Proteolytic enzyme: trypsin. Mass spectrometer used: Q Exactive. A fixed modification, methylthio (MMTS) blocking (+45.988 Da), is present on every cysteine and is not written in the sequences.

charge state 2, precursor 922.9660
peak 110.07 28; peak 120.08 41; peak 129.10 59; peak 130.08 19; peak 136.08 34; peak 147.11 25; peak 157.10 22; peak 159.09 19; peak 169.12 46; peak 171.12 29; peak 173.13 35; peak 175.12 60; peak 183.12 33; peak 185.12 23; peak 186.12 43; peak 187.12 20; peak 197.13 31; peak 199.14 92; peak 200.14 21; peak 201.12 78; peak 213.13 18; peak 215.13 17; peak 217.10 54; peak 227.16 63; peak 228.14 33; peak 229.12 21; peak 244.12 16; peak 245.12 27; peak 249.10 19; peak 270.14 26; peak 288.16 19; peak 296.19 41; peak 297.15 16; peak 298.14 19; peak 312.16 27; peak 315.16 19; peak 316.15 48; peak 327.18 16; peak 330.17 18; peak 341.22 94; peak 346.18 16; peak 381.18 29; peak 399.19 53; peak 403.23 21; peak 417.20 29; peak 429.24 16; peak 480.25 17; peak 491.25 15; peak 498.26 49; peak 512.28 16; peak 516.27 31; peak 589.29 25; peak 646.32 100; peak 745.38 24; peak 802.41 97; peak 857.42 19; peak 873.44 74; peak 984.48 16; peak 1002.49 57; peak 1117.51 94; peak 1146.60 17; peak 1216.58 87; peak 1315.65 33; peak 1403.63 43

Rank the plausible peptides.
ISLSEVVDEAGVGGEVER, probability 99%

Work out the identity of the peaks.
| m/z | ion |
|---|---|
| 646.32 | y6 |
| 802.41 | y8 |
| 1117.51 | y11 |
| 1216.58 | y12 |
| 201.12 | b2 |
| 873.44 | y9 |
| 175.12 | y1 |
| 1002.49 | y10 |
| 1315.65 | y13 |
| 589.29 | y5 |
| 745.38 | y7 |
| 403.23 | y3 |
| 857.42 | y17-H2O²⁺ |
| 330.17 | internal-LSE |
| 984.48 | y10-H2O |
| 429.24 | internal-LSEV |

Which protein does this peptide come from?
C2 domain-containing protein (KY290_027988, A0ABQ7UGL2), residues 95 to 112; number of other genes with the same peptide: 1.

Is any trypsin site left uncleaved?
Zero.

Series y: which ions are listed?
y1, y3, y5, y6, y7, y8, y9, y10, y11, y12 and y13.

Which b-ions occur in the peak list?
b2.